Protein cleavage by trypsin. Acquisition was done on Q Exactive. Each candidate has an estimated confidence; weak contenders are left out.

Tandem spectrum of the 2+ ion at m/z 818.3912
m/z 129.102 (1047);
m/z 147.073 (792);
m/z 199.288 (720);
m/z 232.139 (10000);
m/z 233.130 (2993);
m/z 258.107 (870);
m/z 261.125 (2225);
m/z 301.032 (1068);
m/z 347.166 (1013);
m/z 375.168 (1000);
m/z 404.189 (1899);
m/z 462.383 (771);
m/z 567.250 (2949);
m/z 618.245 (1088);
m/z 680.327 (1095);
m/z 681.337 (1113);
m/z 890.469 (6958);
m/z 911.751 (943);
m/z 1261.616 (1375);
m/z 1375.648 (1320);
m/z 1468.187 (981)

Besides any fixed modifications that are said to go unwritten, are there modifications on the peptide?
Yes. Mods: oxidation on M1 and deamidation on N12.

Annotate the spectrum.
232.139 [y2 +GR] | 347.166 [y3 +N[Deamidated]] | 404.189 [y4 +G] | 567.250 [y5 +Y] | 680.327 [y6 +I] | 890.469 [y8 +PI] | 1261.616 [y11 +NEQ] | 1375.648 [y12 +N] | 261.125 [b2 +M[Oxidation]L] | 375.168 [b3 +N] | 618.245 [b5 +NE] | 233.130 [a2] | 258.107 [internal EQ]

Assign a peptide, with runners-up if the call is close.
M[Oxidation]LNNEQPIIYGN[Deamidated]GR
Chance of being right: 99%

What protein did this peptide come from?
Putative UDP-glucose 4-epimerase (NITMOv2_4165, A0A0K2GHX0), residues 192 to 205.

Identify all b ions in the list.
b2, b3 and b5.

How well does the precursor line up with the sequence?
Calc. m/z 818.3934, error -2.7 ppm.

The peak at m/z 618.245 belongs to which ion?
Peak m/z 618.245 -> b5: the first 5 residues (MLNNE), charge 1+.